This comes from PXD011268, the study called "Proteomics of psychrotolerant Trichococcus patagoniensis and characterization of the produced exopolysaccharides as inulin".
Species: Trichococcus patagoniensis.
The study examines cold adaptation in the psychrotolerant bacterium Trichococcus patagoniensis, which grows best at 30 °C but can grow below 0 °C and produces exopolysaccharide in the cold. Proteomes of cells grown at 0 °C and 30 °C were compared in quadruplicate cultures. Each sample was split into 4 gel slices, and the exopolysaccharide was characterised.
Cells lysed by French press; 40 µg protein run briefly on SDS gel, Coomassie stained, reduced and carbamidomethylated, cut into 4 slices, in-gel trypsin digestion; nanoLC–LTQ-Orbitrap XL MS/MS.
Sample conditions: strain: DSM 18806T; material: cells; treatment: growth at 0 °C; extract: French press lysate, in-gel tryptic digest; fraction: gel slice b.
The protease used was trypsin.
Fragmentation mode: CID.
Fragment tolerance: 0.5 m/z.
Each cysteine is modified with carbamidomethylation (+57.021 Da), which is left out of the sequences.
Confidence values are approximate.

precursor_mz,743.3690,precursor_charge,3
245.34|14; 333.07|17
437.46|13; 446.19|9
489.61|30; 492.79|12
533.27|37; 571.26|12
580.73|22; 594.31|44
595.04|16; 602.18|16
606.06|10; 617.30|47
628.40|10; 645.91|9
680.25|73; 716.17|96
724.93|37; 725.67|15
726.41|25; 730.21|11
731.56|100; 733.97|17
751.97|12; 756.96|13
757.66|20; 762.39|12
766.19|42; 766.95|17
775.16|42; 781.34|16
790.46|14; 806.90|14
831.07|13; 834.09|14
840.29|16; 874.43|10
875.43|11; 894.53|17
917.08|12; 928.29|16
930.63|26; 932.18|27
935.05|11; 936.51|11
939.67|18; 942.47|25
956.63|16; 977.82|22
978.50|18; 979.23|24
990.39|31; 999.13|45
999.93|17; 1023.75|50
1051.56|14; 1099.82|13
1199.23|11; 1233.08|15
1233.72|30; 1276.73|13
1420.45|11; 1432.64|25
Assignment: QTDKPFMM[Oxidation]PIEDVFSITGR (0.65); QTDKPFM[Oxidation]MPIEDVFSITGR (0.35)
Matched peaks (first sequence):
680.25,y(6)
1023.75,y(9)
617.30,y(11) 2+
999.13,b(17) 2+
594.31,b(10)-H2O 2+
775.16,b(13) 2+
533.27,y(5)
1233.72,y(11)
942.47,y(16) 2+
978.50,b(8)-NH3
939.67,b(16)-H2O 2+
333.07,y(3)
894.53,y(8)
725.67,b(12) 2+
762.39,y(7)-NH3
446.19,y(4)